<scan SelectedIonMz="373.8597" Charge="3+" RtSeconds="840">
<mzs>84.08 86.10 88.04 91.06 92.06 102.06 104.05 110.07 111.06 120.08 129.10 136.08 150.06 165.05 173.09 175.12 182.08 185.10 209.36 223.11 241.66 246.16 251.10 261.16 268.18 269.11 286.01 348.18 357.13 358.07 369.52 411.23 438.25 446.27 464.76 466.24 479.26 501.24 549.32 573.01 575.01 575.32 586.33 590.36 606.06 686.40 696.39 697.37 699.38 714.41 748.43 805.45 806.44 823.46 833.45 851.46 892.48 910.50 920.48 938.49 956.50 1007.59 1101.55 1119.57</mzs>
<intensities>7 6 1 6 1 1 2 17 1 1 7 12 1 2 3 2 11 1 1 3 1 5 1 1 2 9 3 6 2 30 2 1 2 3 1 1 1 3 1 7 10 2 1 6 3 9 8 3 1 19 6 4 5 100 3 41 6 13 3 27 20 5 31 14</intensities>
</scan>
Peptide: RRLSGGSHSY
ID confidence: 0.90
Formula: C46H74N18O15
Backbone bonds with an ion: 3 of 9
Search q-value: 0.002
Protein match: Rap guanine nucleotide exchange factor 1 (RAPGEF1, Q13905)
Protein positions: 332-341
Order taken from the database: R1-S7
Peaks accounted for:
immonium L/I	86.10
immonium H	110.07
immonium Y	136.08
y1	182.08
y2-H2O	251.10
y2	269.11
a7	686.40
b7-H2O	696.39
b7-NH3	697.37
b7	714.41
a8	823.46
b8-H2O	833.45
b8	851.46
a9	910.50
b9-H2O	920.48
b9	938.49
precursor	1119.57

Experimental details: Sample: Homo sapiens. Prep note: protease digestion skipped. Spectra from orbitrap.